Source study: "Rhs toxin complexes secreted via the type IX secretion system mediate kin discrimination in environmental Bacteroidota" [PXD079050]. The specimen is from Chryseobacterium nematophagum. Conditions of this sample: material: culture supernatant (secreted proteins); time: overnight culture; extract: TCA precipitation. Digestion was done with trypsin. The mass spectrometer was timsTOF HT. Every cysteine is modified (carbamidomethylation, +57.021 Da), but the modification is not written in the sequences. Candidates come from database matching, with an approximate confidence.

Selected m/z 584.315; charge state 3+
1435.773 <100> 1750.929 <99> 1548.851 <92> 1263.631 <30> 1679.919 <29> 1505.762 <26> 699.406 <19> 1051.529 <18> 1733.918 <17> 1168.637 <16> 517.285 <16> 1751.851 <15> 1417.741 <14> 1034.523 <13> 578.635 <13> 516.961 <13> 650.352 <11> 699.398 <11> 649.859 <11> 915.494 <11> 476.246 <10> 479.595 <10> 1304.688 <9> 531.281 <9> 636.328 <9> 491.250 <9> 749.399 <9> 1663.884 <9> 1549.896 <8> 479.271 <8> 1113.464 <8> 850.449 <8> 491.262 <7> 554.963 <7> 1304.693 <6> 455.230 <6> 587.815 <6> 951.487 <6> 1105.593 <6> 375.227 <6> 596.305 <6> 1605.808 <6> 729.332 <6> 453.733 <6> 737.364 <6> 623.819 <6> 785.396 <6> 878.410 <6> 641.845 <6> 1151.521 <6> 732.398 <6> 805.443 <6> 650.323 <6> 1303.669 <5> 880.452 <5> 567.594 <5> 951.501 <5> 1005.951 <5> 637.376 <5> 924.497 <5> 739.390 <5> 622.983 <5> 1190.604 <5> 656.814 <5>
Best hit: AMIHRVENTPNIEVK (0.99)
Modified residues: none
Formula: C75H127N23O23S
Bonds covered: 8 of 14
Protein match: Thioredoxin reductase (trxB, A0A3M7TGU9)
Protein positions: 188-202
Neutral mass: 1749.923 Da
Residues the ladder does not order: A1-M2, R5-N8, P10-N11, V14-K15
Interpreted peaks: 375.227 y3, 699.406 y6, 649.859 y11^2+, 1435.773 y12, 1548.851 y13, 516.961 y13^3+, 951.487 b8, 476.246 b8^2+, 1263.631 b11, 1505.762 b13, 1034.523 b9-H2O, 578.635 parent-NH3^3+, 1750.929 parent